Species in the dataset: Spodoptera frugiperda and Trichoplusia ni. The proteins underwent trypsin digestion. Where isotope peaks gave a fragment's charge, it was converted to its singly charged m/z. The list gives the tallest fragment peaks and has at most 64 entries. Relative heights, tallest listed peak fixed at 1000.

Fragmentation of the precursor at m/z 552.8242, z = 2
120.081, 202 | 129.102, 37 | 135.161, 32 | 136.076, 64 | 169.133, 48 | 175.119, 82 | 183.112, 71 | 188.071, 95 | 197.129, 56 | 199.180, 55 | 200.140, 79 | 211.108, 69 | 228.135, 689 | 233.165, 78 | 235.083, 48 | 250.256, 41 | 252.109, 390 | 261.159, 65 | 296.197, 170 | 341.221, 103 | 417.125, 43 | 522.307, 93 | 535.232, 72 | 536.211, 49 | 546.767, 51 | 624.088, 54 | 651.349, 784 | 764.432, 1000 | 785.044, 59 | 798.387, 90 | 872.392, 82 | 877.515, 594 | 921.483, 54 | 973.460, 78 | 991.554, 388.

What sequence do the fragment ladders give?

The precursor, m/z 552.8242 with charge state 2+, has neutral mass 1103.634 Da.

y series, reading in from the C-terminus, initial value water plus a proton (19.018):
y1 175.119: +156.101 = R
y 522.307: +347.188 = an unread stretch
y 651.349: +129.042 = E
y 764.432: +113.083 = L/I
y 877.515: +113.083 = L/I
y 991.554: +114.039 = N
Mass difference, last y ion to MH+: 113.09 = L/I

b-ion series, N-terminus onward, starting at 1.007 (a proton):
b2 228.135: +227.128 = a gap that could be A + R, or L/I + N, or Q + V
b3 341.221: +113.086 = L/I

Reading, N- to C-terminus: LNLLE[347.188]R (unresolved stretches are given as masses). L is written for L/I.

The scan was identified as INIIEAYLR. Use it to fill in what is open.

The gap of 347.188 is AYL, calculated 347.185.
Whole peptide: calculated 1103.634 Da, measured 1103.634.

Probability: 0.99
Peak assignments: {"y1 +R": 175.119, "y4 +AYL": 522.307, "y5 +E": 651.349, "y6 +I": 764.432, "y7 +I": 877.515, "y8 +N": 991.554, "b2 +IN": 228.135, "b3 +I": 341.221, "b2-NH3": 211.108, "a2": 200.140, "imm(Y)": 136.076}